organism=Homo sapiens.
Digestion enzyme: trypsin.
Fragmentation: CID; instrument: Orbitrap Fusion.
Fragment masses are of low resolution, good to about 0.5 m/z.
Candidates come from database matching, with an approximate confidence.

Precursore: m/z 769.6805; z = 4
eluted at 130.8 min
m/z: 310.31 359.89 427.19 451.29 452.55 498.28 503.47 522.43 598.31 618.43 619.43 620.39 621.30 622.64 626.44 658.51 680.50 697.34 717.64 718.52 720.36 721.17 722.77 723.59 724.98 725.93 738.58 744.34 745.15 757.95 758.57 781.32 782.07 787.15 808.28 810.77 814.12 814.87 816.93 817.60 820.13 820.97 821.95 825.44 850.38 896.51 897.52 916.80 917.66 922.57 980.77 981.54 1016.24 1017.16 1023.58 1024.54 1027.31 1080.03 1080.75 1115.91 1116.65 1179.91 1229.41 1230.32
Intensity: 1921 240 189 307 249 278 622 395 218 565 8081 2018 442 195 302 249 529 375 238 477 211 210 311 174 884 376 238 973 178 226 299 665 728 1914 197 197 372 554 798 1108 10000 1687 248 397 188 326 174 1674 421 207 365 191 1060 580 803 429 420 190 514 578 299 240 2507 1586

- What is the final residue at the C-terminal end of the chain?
  K, lysine.

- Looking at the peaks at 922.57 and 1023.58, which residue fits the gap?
  A gap of 101.01 fits threonine (T), residue mass 101.05.

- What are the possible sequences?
  [+304.2071]-MQGSITTPGSIALAQAQAQAQVPAK[+304.2071]
Chance of being right: 99%

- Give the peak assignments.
  310.31 = y3^2 | 451.29 = y1 | 522.43 = y2 | 619.43 = y3 | 620.39 = y3 M+1 | 718.52 = y4 | 724.98 = b12^2 | 757.95 = y12^2 | 816.93 = b14^2 | 820.13 = b22^3 | 916.80 = b16^2 | 922.57 = b6 | 980.77 = b17^2 | 1016.24 = b18^2 | 1023.58 = b7 | 1024.54 = b7 M+1 | 1027.31 = y18^2 | 1116.65 = y8 | 1229.41 = b22^2

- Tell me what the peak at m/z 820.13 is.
  It is b22^3 at m/z 820.13: the first 22 residues (MQGSITTPGSIALAQAQAQAQV), charge 3+.

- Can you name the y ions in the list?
  y1, y2, y3, y4, y8, y12 and y18.

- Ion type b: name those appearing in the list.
  b6, b7, b12, b14, b16, b17, b18 and b22.